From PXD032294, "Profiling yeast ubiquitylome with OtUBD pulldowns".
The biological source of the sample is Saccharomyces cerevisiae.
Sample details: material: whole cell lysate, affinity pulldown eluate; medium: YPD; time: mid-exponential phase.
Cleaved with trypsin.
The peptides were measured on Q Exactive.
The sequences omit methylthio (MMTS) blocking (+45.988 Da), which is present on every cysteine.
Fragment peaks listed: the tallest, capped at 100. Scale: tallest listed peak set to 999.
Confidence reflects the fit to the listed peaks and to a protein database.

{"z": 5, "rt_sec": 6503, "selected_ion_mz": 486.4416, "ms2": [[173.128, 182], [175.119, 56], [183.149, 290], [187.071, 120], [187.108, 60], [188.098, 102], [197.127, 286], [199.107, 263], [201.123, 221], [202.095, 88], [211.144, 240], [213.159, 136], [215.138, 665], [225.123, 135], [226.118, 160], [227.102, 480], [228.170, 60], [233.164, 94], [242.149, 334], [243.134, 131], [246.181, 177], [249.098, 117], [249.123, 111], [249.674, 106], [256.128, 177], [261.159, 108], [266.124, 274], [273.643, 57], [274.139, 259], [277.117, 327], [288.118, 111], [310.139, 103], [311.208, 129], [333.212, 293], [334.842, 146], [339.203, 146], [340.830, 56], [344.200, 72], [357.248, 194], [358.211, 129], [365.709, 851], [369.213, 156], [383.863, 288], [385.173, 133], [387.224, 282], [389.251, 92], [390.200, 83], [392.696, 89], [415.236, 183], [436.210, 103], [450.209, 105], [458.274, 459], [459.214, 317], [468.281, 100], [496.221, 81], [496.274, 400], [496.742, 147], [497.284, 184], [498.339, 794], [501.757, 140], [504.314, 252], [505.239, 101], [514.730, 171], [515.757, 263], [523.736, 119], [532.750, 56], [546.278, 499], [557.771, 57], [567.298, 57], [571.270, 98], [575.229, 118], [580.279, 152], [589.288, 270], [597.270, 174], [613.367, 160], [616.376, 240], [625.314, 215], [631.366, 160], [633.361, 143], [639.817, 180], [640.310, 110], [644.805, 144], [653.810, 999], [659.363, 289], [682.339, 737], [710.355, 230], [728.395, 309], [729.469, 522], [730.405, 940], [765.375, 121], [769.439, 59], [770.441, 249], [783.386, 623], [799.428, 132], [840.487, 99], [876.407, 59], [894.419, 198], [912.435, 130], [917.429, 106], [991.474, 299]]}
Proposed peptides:
  HQHGDKVDIFEIPETGEYSVK	99%
Molecular formula: C108H162N28O36
Calculated mass: 2427.1707 Da
Error: +0.4 ppm
Bond coverage: 15 of 20
Protein: Fatty acid synthase subunit alpha (FAS2, P19097)
Residues: 1146-1166
Measured neutral mass: 2427.172 Da
Explained peaks: 202.10 (b(3)^2+) | 228.17 (y(2)-18) | 246.18 (y(2)) | 249.10 (b(2)-17) | 266.12 (b(2)) | 288.12 (b(5)^2+) | 333.21 (y(3)) | 385.17 (b(3)-18) | 390.20 (internal IFE) | 392.70 (b(7)-18^2+) | 436.21 (b(11)^3+) | 450.21 (b(8)-18^2+) | 459.21 (b(8)^2+) | 496.27 (y(4)) | 505.24 (y(9)^2+) | 515.76 (b(9)^2+) | 575.23 (b(5)) | 580.28 (b(10)-18^2+) | 589.29 (b(10)^2+) | 625.31 (y(5)) | 644.81 (b(11)-18^2+) | 653.81 (b(11)^2+) | 682.34 (y(6)) | 710.36 (b(12)^2+) | 765.38 (y(7)-18) | 783.39 (y(7)) | 894.42 (y(8)-18) | 912.44 (y(8)) | 917.43 (b(8)) | 991.47 (y(9)-18)